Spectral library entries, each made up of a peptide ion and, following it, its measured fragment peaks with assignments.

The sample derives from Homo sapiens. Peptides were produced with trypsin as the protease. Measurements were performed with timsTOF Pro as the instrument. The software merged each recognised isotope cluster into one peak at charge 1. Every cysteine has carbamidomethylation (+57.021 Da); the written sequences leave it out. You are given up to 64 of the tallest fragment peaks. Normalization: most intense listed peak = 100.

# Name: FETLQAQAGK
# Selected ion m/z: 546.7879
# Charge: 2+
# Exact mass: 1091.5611
242.148 : 3% [int(LQ)]
249.118 : 4%
250.126 : 3%
275.175 : 4% [y(3)]
277.114 : 12% [b(2)]
340.189 : 2%
341.181 : 4%
342.146 : 2%
343.193 : 4%
360.152 : 14% [b(3)-H2O]
378.162 : 8% [b(3)]
385.226 : 3%
391.694 : 3%
403.227 : 9% [y(4)]
409.217 : 3%
412.183 : 5%
414.234 : 6% [int(TLQA)]
445.242 : 5%
456.218 : 6%
473.236 : 4% [b(4)-H2O]
474.267 : 22% [y(5)]
478.232 : 3%
493.771 : 3%
507.254 : 3%
514.778 : 3%
520.267 : 3%
528.770 : 5%
542.291 : 9%
584.370 : 4%
585.301 : 24% [y(6)-NH3]
585.337 : 3%
602.325 : 46% [y(6)]
603.388 : 5%
613.228 : 2%
613.325 : 5%
640.314 : 4%
644.322 : 3%
659.347 : 2%
663.228 : 3%
673.350 : 3%
679.309 : 2%
680.364 : 2%
715.413 : 14% [y(7)]
716.408 : 15%
717.389 : 3%
732.402 : 3%
734.375 : 3%
753.404 : 9%
775.419 : 5%
799.431 : 2% [y(8)-NH3]
800.424 : 5%
808.438 : 2%
816.459 : 100% [y(8)]
858.404 : 2%
903.497 : 6%
904.485 : 2%
927.490 : 20% [y(9)-H2O]
945.502 : 8% [y(9)]
979.404 : 4%
994.517 : 2%
995.525 : 5%
998.459 : 4%
1074.555 : 7%
1093.548 : 7%
Certainty: firm, 99%